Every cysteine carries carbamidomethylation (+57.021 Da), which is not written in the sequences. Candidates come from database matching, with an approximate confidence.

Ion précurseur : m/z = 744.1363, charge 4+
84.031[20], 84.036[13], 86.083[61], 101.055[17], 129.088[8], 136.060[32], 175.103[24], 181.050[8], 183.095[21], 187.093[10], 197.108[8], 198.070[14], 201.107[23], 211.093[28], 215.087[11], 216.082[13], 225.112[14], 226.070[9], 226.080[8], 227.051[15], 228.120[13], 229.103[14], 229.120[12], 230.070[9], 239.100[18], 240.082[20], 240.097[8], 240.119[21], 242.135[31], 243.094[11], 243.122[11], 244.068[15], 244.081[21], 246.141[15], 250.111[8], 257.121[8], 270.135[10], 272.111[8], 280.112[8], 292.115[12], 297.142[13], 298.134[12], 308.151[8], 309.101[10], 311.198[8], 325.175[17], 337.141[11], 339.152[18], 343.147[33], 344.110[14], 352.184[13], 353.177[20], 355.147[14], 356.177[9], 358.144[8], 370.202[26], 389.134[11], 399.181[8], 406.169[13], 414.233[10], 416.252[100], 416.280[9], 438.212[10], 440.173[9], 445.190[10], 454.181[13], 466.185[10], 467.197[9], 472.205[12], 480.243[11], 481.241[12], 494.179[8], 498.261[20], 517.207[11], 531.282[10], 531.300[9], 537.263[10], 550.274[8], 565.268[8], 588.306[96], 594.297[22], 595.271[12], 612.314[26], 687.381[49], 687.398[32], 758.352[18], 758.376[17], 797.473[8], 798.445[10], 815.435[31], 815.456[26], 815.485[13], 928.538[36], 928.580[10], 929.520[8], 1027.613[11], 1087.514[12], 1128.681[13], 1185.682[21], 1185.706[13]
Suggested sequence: QQIQNYQSDIEVQDVGTVIQVGDGIAR
Estimated confidence: very likely
Modifications: none
Molecular formula: C126H205N37O46
Calculated mass: 2972.4839 Da
Precursor mass error: +10.8 ppm
Explained intensity: 25%
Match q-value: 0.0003
Neutral mass: 2972.516 Da
Labelled peaks: b(2)-NH3 at 240.10 | b(2) at 257.12 | b(3)-NH3 at 353.18 | b(3) at 370.20 | int. QNY at 406.17 | int. SDIE at 445.19 | b(4)-NH3 at 481.24 | b(4) at 498.26 | y(5) at 531.28 | y(6) at 588.31 | b(5)-H2O at 594.30 | b(5) at 612.31 | y(7) at 687.38 | b(6)-NH3 at 758.35 | y(8) at 815.44 | y(9) at 928.54 | y(12) at 1185.68

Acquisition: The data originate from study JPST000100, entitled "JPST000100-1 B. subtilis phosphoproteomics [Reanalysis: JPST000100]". The sample originates from Bacillus subtilis. Sample conditions: extract: phosphopeptide enrichment. Digested with trypsin. Instrument used: TripleTOF 5600.